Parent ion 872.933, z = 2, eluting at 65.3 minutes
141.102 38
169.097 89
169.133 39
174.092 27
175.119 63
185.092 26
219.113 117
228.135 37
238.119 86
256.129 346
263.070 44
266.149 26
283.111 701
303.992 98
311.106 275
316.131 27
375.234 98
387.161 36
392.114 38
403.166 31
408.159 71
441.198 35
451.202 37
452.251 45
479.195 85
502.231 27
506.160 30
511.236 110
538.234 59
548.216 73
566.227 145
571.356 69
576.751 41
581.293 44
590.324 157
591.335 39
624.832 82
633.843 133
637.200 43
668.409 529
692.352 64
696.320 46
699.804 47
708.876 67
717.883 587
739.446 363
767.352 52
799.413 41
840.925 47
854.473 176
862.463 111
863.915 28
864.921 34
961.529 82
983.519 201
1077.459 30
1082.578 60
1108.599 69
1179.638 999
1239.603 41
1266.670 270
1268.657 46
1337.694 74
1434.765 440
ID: M[+15.9949]YPASPVEDAPPVSLR (high)
Molecular formula: C77H121N19O25S
Monoisotopic mass: 1743.8502 Da
Explained intensity: 82%
Bond coverage: 13 of 15
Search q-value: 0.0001
Organism: Danio rerio
Stretches of unproven order: P12-V13, S14-L15
Marked peaks:
175.119,y1
375.234,y3
571.356,y5
668.409,y6
739.446,y7
854.473,y8
983.519,y9
1082.578,y10
1179.638,y11
590.324,y11(2+)
1266.670,y12
633.843,y12(2+)
1337.694,y13
1434.765,y14
717.883,y14(2+)
799.413,y15(2+)
311.106,b2
408.159,b3
479.195,b4
566.227,b5
1077.459,b10
624.832,y12-H2O(2+)
708.876,y14-H2O(2+)
502.231,b5-CH4SO
548.216,b5-H2O
283.111,a2
451.202,a4
538.234,a5
141.102,internal PA-CO
169.097,internal PA
185.092,internal SP
238.119,internal PAS-H2O
256.129,internal PAS
266.149,internal APP
441.198,internal PVED
452.251,internal PASPV
581.293,internal PASPVE
Probably mixed in: M[+15.9949]DENMFVAVTSTNAAK (2+), giving b2 263.070, b3 392.114, y7 692.352, y9 862.463, y10 961.529, y11 1108.599

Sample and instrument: Organism: Danio rerio. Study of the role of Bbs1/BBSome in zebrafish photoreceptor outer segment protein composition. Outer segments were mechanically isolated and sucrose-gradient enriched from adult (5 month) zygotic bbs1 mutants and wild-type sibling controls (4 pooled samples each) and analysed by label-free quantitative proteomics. Conditions of this sample: material: photoreceptor outer segments (retina); genotype: bbs1 knockout; time: adult, 5 months; extract: sucrose gradient enriched outer segments. Cleavage enzyme: trypsin. The spectra come from Q Exactive HF, and fragmentation was by HCD.